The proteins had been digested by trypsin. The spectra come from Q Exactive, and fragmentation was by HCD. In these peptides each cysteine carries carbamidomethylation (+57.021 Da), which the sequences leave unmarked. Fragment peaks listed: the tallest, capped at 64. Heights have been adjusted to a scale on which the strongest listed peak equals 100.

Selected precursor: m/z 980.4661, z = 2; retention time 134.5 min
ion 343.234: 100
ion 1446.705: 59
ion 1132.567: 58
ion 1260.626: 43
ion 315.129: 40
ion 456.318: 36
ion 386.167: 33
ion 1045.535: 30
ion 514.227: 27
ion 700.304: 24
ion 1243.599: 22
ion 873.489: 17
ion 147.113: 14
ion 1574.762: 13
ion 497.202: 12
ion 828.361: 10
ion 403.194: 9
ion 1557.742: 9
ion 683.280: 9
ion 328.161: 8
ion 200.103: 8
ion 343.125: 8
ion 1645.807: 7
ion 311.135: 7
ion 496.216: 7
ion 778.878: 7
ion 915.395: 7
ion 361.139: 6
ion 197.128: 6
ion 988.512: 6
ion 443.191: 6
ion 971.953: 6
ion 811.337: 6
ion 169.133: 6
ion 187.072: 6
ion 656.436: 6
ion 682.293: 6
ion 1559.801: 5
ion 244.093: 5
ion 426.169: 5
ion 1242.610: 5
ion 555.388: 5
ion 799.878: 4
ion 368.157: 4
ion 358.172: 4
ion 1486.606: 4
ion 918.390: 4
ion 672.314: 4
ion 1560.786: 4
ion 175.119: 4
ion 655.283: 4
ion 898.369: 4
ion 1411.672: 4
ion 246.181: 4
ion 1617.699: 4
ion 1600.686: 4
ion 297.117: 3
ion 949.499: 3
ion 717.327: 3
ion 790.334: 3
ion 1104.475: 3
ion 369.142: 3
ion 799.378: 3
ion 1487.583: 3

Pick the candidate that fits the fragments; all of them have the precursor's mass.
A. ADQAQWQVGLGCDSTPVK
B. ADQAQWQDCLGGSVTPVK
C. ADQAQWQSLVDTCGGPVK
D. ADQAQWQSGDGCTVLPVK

Which one? D, ADQAQWQSGDGCTVLPVK. The b and y ion matches total 15 for A, 15 for B, 17 for C and 22 for D.

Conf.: 99%
Peaks accounted for:
147.113 y1
169.133 int. PV-CO
187.072 b2
197.128 int. PV
200.103 int. QA
244.093 int. DQ
246.181 y2
297.117 b3-H2O
315.129 b3
328.161 int. QAQ
343.234 y3
358.172 a4
368.157 b4-H2O
369.142 b4-NH3
386.167 b4
443.191 int. DQAQ
456.318 y4
496.216 b5-H2O
497.202 b5-NH3
514.227 b5
555.388 y5
656.436 y6
672.314 a6
682.293 b6-H2O
683.280 b6-NH3
700.304 b6
778.878 y14-H2O^2+
811.337 b7-NH3
828.361 b7
873.489 y8
898.369 b8-NH3
915.395 b8
971.953 precursor-NH3^2+
988.512 y9
1045.535 y10
1132.567 y11
1242.610 y12-H2O
1243.599 y12-NH3
1260.626 y12
1446.705 y13
1486.606 b14-H2O
1487.583 b14-NH3
1557.742 y14-NH3
1574.762 y14
1617.699 b15
1645.807 y15